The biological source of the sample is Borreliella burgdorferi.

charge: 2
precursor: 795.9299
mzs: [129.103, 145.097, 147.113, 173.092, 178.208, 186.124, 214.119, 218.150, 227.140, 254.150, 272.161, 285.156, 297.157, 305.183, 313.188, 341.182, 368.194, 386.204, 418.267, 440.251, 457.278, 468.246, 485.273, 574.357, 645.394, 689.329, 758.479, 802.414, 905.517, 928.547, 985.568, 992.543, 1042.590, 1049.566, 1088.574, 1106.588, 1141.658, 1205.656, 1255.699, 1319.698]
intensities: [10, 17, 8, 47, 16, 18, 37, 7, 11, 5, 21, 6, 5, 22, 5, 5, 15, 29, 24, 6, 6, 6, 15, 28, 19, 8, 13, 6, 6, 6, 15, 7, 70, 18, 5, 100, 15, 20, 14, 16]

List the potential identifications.
1) TAVNVGGSM(ox)LAGVISAK [0.99]

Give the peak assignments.
y12	1106.588
y12-CH4SO	1042.590
b2	173.092
int. VN	214.119
b4	386.204
y6	574.357
y4	418.267
y3	305.183
b3	272.161
y13	1205.656
y7	645.394
y11	1049.566
int. VN-CO	186.124
a2	145.097
y14	1319.698
y13-CH4SO	1141.658
b5	485.273
b4-H2O	368.194
y11-CH4SO	985.568
y14-CH4SO	1255.699
y8	758.479
y1-H2O	129.103
y1	147.113
y2	218.150
y10	992.543
int. AVN	285.156
b5-NH3	468.246
y9	905.517
y10-CH4SO	928.547
a5	457.278
int. VNV	313.188
y12-H2O	1088.574
b3-H2O	254.150

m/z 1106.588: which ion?
m/z 1106.588 is due to y12, that is, the last 12 residues (GGSMLAGVISAK), charge 1+.

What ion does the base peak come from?
m/z 1106.588 is y12: the last 12 residues (GGSMLAGVISAK), charge 1+.